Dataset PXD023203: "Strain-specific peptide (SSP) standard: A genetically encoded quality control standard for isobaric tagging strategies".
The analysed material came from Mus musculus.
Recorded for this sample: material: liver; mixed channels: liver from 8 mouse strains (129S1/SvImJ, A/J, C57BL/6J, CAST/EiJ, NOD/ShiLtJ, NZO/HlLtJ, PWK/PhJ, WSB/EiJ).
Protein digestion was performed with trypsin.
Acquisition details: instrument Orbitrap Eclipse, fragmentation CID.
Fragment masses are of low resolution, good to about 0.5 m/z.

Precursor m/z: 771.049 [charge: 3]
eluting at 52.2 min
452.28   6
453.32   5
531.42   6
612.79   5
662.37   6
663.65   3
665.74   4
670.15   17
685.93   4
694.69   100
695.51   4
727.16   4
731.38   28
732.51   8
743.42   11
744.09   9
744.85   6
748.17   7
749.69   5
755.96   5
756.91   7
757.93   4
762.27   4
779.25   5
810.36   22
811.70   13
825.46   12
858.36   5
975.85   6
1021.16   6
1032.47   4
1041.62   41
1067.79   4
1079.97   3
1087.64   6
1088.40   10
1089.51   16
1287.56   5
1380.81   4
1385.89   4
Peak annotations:
531.42  b7^2
612.79  b8^2
662.37  y3
670.15  b9^2
694.69  b12^3
744.09  b10^2
825.46  y4 or b11^2
858.36  b5-H2O
1032.47  b12-H2O^2
1041.62  b12^2
1087.64  y6
Likeliest peptide: (tmtpro)-GTHM(ox)ENAYDFYK(tmtpro)PN (confidence 98%)
Elemental formula: C91[13C]14H153N21[15N]4O31S; Calculated mass: 2310.1236 Da; Matched intensity: 50%; Bonds covered: 6 of 13; Protein: Hydroxymethylglutaryl-CoA synthase, mitochondrial (Hmgcs2, P54869); Location: 232-245; Specificity: one end was not made by the enzyme; Order not shown by the fragments: G1-A7, P13-N14